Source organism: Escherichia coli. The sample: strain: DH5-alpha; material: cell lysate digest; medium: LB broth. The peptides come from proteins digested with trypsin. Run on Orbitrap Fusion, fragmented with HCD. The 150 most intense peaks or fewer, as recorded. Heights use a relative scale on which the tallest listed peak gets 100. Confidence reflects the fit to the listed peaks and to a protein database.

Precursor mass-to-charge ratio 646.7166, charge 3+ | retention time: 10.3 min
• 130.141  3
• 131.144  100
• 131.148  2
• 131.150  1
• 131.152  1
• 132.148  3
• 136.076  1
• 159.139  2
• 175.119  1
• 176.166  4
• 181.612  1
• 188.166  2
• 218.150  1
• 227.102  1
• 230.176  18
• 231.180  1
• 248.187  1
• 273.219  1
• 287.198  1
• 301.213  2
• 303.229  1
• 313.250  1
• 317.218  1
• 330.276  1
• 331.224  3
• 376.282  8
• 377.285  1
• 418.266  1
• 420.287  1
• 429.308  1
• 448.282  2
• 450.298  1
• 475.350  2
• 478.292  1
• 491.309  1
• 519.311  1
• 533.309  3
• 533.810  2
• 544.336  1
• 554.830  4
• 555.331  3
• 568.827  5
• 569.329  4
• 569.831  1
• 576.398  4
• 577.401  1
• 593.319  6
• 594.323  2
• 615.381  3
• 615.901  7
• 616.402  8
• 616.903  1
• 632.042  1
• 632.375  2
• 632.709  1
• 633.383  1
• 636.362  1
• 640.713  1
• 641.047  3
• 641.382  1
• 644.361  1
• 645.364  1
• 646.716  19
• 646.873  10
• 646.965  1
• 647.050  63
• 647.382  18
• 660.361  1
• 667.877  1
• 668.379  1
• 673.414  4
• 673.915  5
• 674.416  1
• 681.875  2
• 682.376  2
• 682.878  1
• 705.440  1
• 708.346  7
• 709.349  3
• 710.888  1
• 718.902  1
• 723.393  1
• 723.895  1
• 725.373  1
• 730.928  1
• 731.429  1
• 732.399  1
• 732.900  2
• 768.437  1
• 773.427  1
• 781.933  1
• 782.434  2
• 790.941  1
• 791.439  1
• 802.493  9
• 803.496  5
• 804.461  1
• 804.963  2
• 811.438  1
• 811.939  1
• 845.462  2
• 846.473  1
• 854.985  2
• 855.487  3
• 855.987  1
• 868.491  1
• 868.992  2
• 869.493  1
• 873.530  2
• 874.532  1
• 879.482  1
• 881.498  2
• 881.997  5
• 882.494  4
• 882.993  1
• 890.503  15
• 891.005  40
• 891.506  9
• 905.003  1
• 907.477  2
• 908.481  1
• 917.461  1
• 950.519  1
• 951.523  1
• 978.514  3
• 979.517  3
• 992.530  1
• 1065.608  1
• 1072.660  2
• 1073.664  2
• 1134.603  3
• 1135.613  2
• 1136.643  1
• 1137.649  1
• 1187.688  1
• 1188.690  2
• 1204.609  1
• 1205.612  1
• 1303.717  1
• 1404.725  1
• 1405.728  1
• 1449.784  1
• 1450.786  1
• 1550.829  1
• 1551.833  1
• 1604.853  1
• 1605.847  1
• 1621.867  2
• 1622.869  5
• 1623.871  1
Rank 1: (+229.16)-TFDDK(+229.16)APETVK(+229.16) 0.99
Chemical formula: C79[13C]12H147N16[15N]3O26; Share of listed intensity explained: 45%; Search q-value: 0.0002; Protein match: Peptidyl-prolyl cis-trans isomerase B (ppiB, P23869)
Fragment annotation:
y1: 376.282
y2: 475.350
y3: 576.398
y4: 705.440
y5: 802.493
y6: 873.530
y7(2+): 615.901
y8(2+): 673.414
y9(2+): 730.928
y10(2+): 804.461
b1: 331.224
b2: 478.292
b3: 593.319
b4: 708.346
b5: 1065.608
b5(2+): 533.309
b6: 1136.643
b6(2+): 568.827
b8(2+): 681.875
b9(2+): 732.399
b10(2+): 781.933
b9-H2O(2+): 723.393
b10-NH3(2+): 773.427
a1: 303.229
a2: 450.298
prec-H2O(3+): 640.713
prec-NH3(3+): 641.047
prec(3+): 646.716
int DK(+229.16)A: 544.336
reporter: 130.141
reporter: 131.144
reporter: 131.148
reporter: 131.150
reporter: 131.152
y1 13C: 377.285
b5(2+) 13C: 533.810
b6(2+) 13C: 569.329
b6(2+) 13C2: 569.831
y3 13C: 577.401
b3 13C: 594.323
y7(2+) 13C: 616.402
y7(2+) 13C2: 616.903
prec-NH3(3+) 13C: 641.382
y8(2+) 13C: 673.915
y8(2+) 13C2: 674.416
b8(2+) 13C: 682.376
b8(2+) 13C2: 682.878
b4 13C: 709.349
b9-H2O(2+) 13C: 723.895
y9(2+) 13C: 731.429
b9(2+) 13C: 732.900
y5 13C: 803.496
y6 13C: 874.532
b6 13C: 1137.649